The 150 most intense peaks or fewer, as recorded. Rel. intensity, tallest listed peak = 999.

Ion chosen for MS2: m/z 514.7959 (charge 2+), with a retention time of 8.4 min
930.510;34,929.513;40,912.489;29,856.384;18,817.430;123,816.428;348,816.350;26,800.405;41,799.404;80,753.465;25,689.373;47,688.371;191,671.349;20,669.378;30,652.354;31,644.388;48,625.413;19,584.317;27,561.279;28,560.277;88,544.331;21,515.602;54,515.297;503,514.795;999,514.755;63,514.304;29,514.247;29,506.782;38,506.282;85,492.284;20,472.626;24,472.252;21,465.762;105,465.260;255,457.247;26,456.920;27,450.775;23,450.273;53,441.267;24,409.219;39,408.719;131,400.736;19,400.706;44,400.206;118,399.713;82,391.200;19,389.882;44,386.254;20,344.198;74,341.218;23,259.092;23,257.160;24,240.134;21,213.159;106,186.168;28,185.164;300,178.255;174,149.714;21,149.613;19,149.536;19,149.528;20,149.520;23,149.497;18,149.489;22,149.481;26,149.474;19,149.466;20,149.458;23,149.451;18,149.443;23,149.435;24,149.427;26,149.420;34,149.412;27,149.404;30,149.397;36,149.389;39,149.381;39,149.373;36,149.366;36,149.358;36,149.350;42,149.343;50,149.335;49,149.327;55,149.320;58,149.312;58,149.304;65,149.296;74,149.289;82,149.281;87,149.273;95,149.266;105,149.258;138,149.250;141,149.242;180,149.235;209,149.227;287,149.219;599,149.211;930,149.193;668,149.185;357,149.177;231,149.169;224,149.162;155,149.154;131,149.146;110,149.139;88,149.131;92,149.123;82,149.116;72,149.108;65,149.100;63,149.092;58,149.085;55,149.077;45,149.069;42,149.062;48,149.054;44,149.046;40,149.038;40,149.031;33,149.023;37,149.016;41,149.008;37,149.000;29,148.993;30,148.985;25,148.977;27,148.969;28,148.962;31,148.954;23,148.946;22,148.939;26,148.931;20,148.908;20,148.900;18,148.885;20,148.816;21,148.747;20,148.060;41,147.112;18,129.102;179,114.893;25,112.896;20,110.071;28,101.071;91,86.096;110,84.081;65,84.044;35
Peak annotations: {"148.060": "y1 +E", "560.277": "y4 +RQQ", "688.371": "y5 +K", "816.428": "y6 +Q", "408.719": "y6^2+", "929.513": "y7 +L", "465.260": "y7^2+", "213.159": "b2 +VL", "341.218": "b3 +Q", "625.413": "b5 +KR", "753.465": "b6 +Q", "441.267": "b7^2+ +Q", "259.092": "y2-NH3", "671.349": "y5-NH3", "799.404": "y6-NH3", "399.713": "y6-H2O^2+", "400.206": "y6-NH3^2+", "912.489": "y7-NH3", "185.164": "a2", "506.282": "parent-NH3^2+", "514.795": "parent^2+", "84.044": "imm E-H2O", "84.081": "imm K-NH3", "86.096": "imm L/I", "101.071": "imm Q", "186.168": "a2 isotope", "400.706": "y6-NH3^2+ isotope", "409.219": "y6^2+ isotope", "465.762": "y7^2+ isotope", "506.782": "parent-NH3^2+ isotope", "515.297": "parent^2+ isotope", "561.279": "y4 isotope", "689.373": "y5 isotope", "800.405": "y6-NH3 isotope", "817.430": "y6 isotope", "930.510": "y7 isotope"}
Leading candidate: VLQKRQQE (confidence 99%)
PTMs: none
Formula: C43H77N15O14
Intensity explained: 34%
Backbone bonds with an ion: 7 of 7
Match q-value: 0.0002
Protein: Probable rRNA-processing protein EBP2 (EBNA1BP2, Q99848)
Residues: 184-191
Precursor neutral mass: 1027.577 Da

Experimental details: The sample was taken from Homo sapiens. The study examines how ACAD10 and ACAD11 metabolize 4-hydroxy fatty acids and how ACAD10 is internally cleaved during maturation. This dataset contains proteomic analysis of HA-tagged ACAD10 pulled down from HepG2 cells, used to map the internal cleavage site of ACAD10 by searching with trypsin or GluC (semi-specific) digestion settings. Protease used: Glu-C. The instrument was Orbitrap Fusion Lumos, and the fragmentation method was HCD.